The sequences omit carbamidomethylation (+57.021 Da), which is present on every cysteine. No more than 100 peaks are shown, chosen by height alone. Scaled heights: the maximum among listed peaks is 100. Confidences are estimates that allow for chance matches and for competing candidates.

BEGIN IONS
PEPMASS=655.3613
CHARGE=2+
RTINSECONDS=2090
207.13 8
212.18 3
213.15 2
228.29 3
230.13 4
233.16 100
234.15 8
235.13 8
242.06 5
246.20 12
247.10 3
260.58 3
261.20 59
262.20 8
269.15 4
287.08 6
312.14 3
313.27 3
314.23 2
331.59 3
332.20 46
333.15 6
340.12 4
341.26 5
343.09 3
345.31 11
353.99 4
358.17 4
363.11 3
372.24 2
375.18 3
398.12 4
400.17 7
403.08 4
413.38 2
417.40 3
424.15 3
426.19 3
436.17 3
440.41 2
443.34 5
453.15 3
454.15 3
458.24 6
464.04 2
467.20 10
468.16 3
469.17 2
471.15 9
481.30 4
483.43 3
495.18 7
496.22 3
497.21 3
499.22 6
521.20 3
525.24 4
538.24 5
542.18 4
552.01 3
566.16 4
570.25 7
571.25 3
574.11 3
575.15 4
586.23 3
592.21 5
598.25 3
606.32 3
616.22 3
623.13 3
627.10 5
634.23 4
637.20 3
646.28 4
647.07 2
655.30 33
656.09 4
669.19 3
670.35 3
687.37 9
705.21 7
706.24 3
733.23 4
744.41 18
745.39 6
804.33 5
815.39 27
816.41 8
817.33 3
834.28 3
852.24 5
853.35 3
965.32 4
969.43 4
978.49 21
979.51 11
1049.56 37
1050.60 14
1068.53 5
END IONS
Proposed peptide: PYAYAGTQIVVK, 99%
Elemental formula: C62H96N14O17
Calculated monoisotopic mass: 1308.7078 Da
Intensity explained: 55%
Backbone bonds with an ion: 9 of 11
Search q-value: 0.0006
Source protein: Probable amino-acid-binding protein YxeM (yxeM, P54952)
Organism: Bacillus subtilis
Observed mass: 1308.708 Da
Order taken from the database: P1-Y2, V11-K12
Identified fragments: 233.16 a2 | 261.20 b2 | 332.20 b3 | 1049.56 y10 | 815.39 y8 | 978.49 y9 | 744.41 y7 | 1050.60 y10 M+1 | 246.20 y2 | 345.31 y3 | 979.51 y9 M+1 | 467.20 a4 | 687.37 y6 | 816.41 y8 M+1 | 495.18 b4 | 458.24 y4 | 745.39 y7 M+1 | 538.24 a5 | 566.16 b5 | 586.23 y5 | 496.22 b4 M+1

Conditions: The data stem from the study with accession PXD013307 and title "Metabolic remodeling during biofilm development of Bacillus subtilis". The biological material was derived from Bacillus subtilis subsp. subtilis NCIB 3610 = ATCC 6051 = DSM 10. The sample: strain: NCIB 3610; material: pellicle biofilm cells; time: 28 h. The digestion used trypsin. Spectra were acquired by HCD fragmentation. The fragment scans are low resolution (about ±0.5 m/z).